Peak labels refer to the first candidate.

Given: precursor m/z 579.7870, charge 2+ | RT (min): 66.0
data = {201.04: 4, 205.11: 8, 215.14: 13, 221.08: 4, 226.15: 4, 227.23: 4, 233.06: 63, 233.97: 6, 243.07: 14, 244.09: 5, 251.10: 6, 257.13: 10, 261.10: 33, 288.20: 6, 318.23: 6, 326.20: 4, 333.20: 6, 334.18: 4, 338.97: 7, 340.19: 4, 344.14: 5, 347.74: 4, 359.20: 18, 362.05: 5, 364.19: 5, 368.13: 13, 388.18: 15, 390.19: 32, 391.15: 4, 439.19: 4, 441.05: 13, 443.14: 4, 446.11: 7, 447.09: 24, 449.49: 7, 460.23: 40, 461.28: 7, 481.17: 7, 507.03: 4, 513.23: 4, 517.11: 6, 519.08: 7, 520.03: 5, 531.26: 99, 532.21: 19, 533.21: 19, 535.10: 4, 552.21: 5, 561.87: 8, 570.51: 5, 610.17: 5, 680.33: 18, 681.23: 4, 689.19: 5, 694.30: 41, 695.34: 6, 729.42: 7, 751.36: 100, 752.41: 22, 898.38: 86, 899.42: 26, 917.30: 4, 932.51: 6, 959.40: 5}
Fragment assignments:
288.20 y2 +LR
359.20 y3 +A
460.23 y4 +T
531.26 y5 +A
694.30 y6 +Y
347.74 y6++
751.36 y7 +G
898.38 y8 +F
261.10 b2 +EM
513.23 y5-H2O
257.13 y5-H2O++
243.07 b2-H2O
390.19 b3-H2O
447.09 b4-H2O
610.17 b5-H2O
233.06 a2
391.15 b3-H2O isotope
461.28 y4 isotope
532.21 y5 isotope
695.34 y6 isotope
752.41 y7 isotope
899.42 y8 isotope
Likeliest peptide: EMFGYATALR [high]
Modified residues: none; Formula: C52H79N13O15S; Calculated mass: 1157.5539 Da; Precursor mass error: +4.8 ppm; Explained intensity: 70%; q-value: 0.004; Protein's organism: Bacillus subtilis; Measured neutral mass: 1157.559 Da; Peptide ends: one end was not made by the enzyme; Residues the ladder does not order: E1-M2, L9-R10

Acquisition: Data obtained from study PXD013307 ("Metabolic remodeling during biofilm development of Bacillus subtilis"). The sample analysed here came from Bacillus subtilis subsp. subtilis NCIB 3610 = ATCC 6051 = DSM 10. The sample: strain: NCIB 3610; material: pellicle biofilm cells; time: 28 h. Protease for the digest: trypsin. Acquired with HCD fragmentation. The fragment scans are low resolution (about ±0.5 m/z).